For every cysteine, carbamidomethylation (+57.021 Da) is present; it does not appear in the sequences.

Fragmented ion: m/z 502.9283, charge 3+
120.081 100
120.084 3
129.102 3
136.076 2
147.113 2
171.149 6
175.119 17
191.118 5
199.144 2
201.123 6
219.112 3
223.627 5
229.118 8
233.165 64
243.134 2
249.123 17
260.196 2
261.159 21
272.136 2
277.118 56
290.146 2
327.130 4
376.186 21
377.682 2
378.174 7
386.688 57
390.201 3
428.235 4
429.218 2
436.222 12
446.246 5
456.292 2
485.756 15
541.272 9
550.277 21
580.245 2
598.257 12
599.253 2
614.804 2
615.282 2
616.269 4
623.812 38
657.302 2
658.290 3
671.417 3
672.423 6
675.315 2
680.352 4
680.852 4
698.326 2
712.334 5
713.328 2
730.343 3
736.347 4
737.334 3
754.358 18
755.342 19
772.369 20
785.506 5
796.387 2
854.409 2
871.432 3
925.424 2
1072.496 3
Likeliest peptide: FLFEVVPGGDRDR (confident)
Mods: none
Monoisotopic mass: 1505.7627 Da
Precursor mass error: +0.3 ppm
Protein match: Rho GTPase-activating protein 24 (ARHGAP24, Q8N264)
Residues: 83-95
Residues whose order the peaks leave open: G8-D10
Fragment ions: imm(F) 120.08, internal VV-CO 171.15, y1 175.12, internal VV 199.14, internal EV-CO 201.12, y3^2 223.63, internal EV 229.12, a2 233.17, internal FE-CO 249.12, b2 261.16, y2-H2O 272.14, internal FE 277.12, y2 290.15, internal PGGD 327.13, internal FEV 376.19, y7-H2O^2 377.68, y7-NH3^2 378.17, y7^2 386.69, internal LFE 390.20, y3-H2O 428.24, y3-NH3 429.22, y8^2 436.22, y3 446.25, y9^2 485.76, y10-H2O^2 541.27, y10^2 550.28, internal PGGDRD 598.26, y11-H2O^2 614.80, y11^2 623.81, y6-H2O 657.30, y6-NH3 658.29, y6 675.32, y12^2 680.35, y12^2 iso1 680.85, y7-H2O 754.36, y7-NH3 755.34, y7 772.37, y8-NH3 854.41, y8 871.43

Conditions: Sample: Homo sapiens. Sample details: clinical group: histologically normal; time: adult; material: B cells; extract: basic reversed-phase peptide fractionation; method: basic reversed-phase fractionation, LTQ Orbitrap Elite; fraction: 04. Digestion was done with trypsin. Fragmentation | HCD.